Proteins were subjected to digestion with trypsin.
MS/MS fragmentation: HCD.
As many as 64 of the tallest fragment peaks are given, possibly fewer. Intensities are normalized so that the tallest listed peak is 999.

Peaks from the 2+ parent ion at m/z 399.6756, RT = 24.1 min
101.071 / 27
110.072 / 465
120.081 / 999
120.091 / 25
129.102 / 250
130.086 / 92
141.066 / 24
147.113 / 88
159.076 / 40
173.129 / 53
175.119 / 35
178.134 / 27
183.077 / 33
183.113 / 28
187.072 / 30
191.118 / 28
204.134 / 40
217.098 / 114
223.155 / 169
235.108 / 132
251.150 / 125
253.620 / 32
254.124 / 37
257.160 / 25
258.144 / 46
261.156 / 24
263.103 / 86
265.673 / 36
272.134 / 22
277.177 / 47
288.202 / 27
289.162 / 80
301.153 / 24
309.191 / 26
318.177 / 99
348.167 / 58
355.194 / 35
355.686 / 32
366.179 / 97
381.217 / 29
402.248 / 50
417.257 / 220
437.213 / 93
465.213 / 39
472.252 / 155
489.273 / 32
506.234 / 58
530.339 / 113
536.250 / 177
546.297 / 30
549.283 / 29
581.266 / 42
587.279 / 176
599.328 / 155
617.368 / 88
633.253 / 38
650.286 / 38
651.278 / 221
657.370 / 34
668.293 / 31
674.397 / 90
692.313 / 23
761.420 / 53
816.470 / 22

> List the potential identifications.
1. FDAM(ox)GNK - 99%

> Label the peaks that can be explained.
120.081: imm. F | 129.102: y1-H2O | 651.278: y6 | 536.250: y5 | 587.279: y6-CH4SO | 472.252: y5-CH4SO | 235.108: a2 | 318.177: y3 | 130.086: y1-NH3 | 147.113: y1 | 263.103: b2 | 465.213: y4 | 261.156: y2 | 301.153: y3-NH3
Likely co-fragmented peptide: HIDASGSINRK, charge 3, m/z 399.88; its peaks: 251.150: b2 | 366.179: b3 | 417.257: y3 | 437.213: b4 | 530.339: y4 | 581.266: b6 | 674.397: y6